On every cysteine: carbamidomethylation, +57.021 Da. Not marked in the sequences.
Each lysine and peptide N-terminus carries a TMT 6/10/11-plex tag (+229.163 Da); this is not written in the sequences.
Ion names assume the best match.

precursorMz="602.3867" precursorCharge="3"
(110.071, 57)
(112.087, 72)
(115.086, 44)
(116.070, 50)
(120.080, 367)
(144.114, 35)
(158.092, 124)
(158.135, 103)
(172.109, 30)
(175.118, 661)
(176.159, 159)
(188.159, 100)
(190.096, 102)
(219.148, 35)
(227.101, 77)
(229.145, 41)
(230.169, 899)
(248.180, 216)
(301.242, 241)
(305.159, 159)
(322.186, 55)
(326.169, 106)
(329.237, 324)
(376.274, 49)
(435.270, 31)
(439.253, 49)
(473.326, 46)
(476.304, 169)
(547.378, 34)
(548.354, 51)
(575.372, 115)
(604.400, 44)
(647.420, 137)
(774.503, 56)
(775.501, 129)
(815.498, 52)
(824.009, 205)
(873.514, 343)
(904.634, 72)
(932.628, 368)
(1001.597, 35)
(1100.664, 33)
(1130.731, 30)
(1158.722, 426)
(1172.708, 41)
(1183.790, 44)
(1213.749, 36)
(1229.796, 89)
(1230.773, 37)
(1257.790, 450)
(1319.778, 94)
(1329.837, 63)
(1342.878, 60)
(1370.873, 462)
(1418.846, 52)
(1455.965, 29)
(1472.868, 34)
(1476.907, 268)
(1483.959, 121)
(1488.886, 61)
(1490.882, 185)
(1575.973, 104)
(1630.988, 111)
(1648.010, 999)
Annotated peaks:
- intact tag, 230.17
- y1, 175.12
- b8, 1370.87
- b7, 1257.79
- b6, 1158.72
- b4, 932.63
- imm F, 120.08
- y7, 873.51
- b1, 329.24
- y10, 1476.91
- a1, 301.24
- b2, 476.30
- y2-NH3, 305.16
- y5, 647.42
- y1-NH3, 158.09
- b9, 1483.96
- b3, 575.37
- int. PEV, 326.17
- a7, 1229.80
- int. PE, 227.10
- a4, 904.63
- imm R-NH3, 112.09
- y9, 1329.84
- a8, 1342.88
- y2, 322.19
- y4, 548.35
- int. PEVL, 439.25
- int. FVK, 604.40
- y8, 1230.77
- y8-NH3, 1213.75
- a3, 547.38
- y3, 435.27
- a6, 1130.73
- a9, 1455.97
Possible sequences:
1. VFVKPEVLIFR, 99%
Chemical formula: C83[13C]8H147N17[15N]2O18; Precursor error: +0.1 ppm; Intensity explained: 67%; Bonds covered: 9 of 10; Taxon: Nematostella vectensis; Neutral mass: 1804.138 Da

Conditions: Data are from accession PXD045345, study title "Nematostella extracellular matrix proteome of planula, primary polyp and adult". The biological source of the sample is Nematostella vectensis. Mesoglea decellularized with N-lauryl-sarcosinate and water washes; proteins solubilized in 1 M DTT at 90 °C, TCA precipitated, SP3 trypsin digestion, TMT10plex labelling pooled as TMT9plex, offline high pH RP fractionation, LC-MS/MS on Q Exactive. Sample details: material: decellularized mesoglea (extracellular matrix). The protease here was trypsin. Acquired on Q Exactive.